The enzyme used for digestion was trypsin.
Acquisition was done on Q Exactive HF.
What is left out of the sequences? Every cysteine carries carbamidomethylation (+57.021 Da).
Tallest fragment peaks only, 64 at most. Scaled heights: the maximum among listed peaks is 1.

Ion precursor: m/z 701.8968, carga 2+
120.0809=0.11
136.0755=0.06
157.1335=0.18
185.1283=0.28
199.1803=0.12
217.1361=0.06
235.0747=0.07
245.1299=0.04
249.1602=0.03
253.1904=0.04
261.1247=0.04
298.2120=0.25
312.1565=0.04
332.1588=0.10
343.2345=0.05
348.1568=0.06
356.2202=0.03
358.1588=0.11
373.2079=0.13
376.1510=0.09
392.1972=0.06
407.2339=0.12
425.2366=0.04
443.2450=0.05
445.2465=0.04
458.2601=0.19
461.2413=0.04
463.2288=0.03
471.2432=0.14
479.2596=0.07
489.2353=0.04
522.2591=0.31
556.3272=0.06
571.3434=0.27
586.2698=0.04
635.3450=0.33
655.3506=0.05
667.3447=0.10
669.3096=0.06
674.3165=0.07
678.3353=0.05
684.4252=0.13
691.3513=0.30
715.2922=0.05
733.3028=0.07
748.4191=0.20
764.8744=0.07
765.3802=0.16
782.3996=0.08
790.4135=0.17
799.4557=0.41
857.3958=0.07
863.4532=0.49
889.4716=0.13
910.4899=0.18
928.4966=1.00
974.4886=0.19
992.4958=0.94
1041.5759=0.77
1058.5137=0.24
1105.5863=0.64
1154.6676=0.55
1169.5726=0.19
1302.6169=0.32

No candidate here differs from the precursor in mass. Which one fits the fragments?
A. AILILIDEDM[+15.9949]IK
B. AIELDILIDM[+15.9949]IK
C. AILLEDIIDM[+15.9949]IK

C; AILLEDIIDM[+15.9949]IK. b and y ions matched in the spectrum: 6 for A, 5 for B and 8 for C.

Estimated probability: 0.99
Peak labels: 157.1335 = a2 | 185.1283 = b2 | 298.2120 = b3 | 343.2345 = y3-CH4SO | 356.2202 = internal LLE | 358.1588 = internal LED | 376.1510 = internal IDM[+15.9949] | 407.2339 = y3 | 458.2601 = y4-CH4SO | 471.2432 = internal LLED | 489.2353 = internal IIDM[+15.9949] | 522.2591 = y4 | 571.3434 = y5-CH4SO | 635.3450 = y5 | 684.4252 = y6-CH4SO | 799.4557 = y7-CH4SO | 863.4532 = y7 | 928.4966 = y8-CH4SO | 974.4886 = y8-H2O | 992.4958 = y8 | 1041.5759 = y9-CH4SO | 1105.5863 = y9 | 1154.6676 = y10-CH4SO